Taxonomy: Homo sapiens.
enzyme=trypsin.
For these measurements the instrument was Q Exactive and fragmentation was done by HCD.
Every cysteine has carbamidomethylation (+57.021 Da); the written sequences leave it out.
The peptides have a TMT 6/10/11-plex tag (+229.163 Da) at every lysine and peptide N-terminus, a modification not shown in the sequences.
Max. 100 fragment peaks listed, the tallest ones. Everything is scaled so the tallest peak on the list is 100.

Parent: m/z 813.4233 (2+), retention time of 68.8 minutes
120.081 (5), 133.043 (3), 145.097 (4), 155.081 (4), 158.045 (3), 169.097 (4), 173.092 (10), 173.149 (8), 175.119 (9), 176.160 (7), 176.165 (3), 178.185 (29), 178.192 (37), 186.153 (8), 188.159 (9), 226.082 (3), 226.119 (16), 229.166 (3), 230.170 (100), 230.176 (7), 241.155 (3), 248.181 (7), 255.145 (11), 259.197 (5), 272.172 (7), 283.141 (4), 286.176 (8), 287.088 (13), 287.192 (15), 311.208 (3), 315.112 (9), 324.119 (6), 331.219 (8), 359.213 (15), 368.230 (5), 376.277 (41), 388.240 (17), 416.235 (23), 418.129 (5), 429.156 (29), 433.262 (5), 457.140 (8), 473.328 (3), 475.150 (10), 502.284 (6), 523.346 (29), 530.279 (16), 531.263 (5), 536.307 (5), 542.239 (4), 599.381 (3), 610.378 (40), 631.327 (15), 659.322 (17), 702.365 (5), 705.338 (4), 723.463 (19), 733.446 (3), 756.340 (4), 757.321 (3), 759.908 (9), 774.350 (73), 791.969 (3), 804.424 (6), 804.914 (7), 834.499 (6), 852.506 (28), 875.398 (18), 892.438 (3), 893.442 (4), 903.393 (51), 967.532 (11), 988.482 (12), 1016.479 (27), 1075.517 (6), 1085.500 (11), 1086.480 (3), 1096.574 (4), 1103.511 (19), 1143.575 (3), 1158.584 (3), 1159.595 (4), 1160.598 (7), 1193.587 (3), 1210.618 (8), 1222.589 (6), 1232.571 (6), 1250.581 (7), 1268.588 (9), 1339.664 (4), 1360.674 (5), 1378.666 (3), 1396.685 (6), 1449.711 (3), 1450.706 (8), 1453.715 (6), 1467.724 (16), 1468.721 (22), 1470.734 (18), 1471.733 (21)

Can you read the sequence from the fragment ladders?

The precursor's neutral mass is 1624.832 Da, given m/z 813.4233 and charge 2+.

Stepping through the y ions from the C-terminus, beginning from water plus a proton (19.018):
y1 376.277: +357.259 = K(+229.16)
y2 523.346: +147.069 = F
y3 610.378: +87.032 = S
y4 723.463: +113.085 = L/I
y5 852.506: +129.043 = E
y6 967.532: +115.026 = D
y7 1096.574: +129.042 = E
y8 1210.618: +114.044 = N
y9 1339.664: +129.046 = E
Gap from the last y ion to MH+: 286.18 = G with the terminal +229.16

We read the b series from the N-terminus, starting from a proton (1.007):
b1 287.192: +286.185 = G with the terminal +229.16
b2 416.235: +129.043 = E
b3 530.279: +114.044 = N
b4 659.322: +129.043 = E
b5 774.350: +115.028 = D
b6 903.393: +129.043 = E
b7 1016.479: +113.086 = L/I
b8 1103.511: +87.032 = S
b9 1250.581: +147.070 = F
MH+ minus water minus the last b ion: 357.25 = K(+229.16)

Sequence matched: GENEDELSFK (theoretical mass 1624.835 Da). The masses do not tell L from I, so that choice is not read from the ladders.

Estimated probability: 99%
What each peak is:
120.081,immonium F
230.170,tag ion
259.197,a1
287.192,b1
376.277,y1
388.240,a2
416.235,b2
502.284,a3
523.346,y2
530.279,b3
610.378,y3
631.327,a4
659.322,b4
723.463,y4
756.340,b5-H2O
757.321,b5-NH3
774.350,b5
804.424,precursor-H2O^2
804.914,precursor-NH3^2
834.499,y5-H2O
852.506,y5
875.398,a6
903.393,b6
967.532,y6
988.482,a7
1016.479,b7
1075.517,a8
1085.500,b8-H2O
1086.480,b8-NH3
1096.574,y7
1103.511,b8
1193.587,y8-NH3
1210.618,y8
1222.589,a9
1232.571,b9-H2O
1250.581,b9
1339.664,y9